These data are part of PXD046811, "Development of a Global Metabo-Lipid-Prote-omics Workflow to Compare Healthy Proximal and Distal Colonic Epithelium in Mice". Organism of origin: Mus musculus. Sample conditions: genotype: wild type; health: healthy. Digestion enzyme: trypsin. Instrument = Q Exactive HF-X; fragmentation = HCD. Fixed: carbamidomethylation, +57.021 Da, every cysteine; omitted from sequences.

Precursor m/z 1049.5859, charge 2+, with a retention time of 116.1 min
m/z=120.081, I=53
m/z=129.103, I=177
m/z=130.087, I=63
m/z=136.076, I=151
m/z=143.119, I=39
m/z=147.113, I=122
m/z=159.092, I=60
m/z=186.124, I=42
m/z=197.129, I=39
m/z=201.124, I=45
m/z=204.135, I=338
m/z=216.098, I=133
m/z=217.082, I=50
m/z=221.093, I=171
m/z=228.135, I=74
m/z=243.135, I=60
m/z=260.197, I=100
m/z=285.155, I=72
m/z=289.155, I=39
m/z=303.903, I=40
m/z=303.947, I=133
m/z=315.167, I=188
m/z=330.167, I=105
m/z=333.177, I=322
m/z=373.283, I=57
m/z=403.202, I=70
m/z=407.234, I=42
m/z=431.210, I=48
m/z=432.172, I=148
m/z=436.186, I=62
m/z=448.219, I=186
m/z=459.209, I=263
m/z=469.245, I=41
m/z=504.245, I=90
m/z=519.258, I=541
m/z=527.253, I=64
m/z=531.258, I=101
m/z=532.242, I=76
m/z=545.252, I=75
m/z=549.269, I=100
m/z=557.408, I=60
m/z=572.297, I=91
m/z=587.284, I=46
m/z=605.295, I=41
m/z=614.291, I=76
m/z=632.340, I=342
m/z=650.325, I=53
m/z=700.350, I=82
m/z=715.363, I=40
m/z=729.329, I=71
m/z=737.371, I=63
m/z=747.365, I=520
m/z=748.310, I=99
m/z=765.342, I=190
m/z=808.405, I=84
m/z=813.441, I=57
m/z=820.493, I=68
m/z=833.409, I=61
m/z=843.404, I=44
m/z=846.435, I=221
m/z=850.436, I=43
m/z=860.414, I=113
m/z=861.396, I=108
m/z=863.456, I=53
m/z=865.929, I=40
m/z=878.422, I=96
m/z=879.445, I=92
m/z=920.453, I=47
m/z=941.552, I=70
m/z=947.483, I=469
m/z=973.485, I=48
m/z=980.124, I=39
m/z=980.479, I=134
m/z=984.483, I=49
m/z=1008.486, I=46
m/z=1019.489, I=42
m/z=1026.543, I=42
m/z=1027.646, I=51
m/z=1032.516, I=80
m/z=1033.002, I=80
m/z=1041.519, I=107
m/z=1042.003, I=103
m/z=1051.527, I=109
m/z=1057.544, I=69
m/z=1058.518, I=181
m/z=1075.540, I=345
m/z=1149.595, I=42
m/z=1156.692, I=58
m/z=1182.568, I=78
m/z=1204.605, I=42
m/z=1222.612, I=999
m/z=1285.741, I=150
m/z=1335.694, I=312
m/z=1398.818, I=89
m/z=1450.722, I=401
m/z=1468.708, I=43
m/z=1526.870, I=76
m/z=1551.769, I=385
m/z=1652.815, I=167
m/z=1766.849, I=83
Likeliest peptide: TDLEIQIEELNKDLALLK (confidence 0.90)
Calculated monoisotopic mass: 2097.1569 Da; Backbone bonds with an ion: 12 of 17; Organism: Mus musculus; Order not shown by the fragments: T1-D2, L10-D13, L14-A15
Explained peaks: 129.10 is y1-18; 130.09 is y1-17; 147.11 is y1; 217.08 is b2; 260.20 is y2; 330.17 is b3; 373.28 is y3; 459.21 is b4; 557.41 is y5; 572.30 is b5; 700.35 is b6; 813.44 is b7; 820.49 is y14(2+); 863.46 is b15(2+); 941.55 is y16(2+); 1027.65 is y9; 1156.69 is y10; 1285.74 is y11; 1398.82 is y12; 1526.87 is y13
Likely also present: YGINTTDIFQTVDLWEGK, 2+, precursor 1050.52. Ions: 204.14 is y2; 221.09 is b2; 333.18 is y3; 448.22 is b4; 519.26 is y4; 549.27 is b5; 632.34 is y5; 747.37 is y6; 765.34 is b7; 846.44 is y7; 878.42 is b8; 947.48 is y8; 1075.54 is y9; 1222.61 is y10; 1335.69 is y11; 1450.72 is y12; 1468.71 is b13; 1551.77 is y13; 1652.82 is y14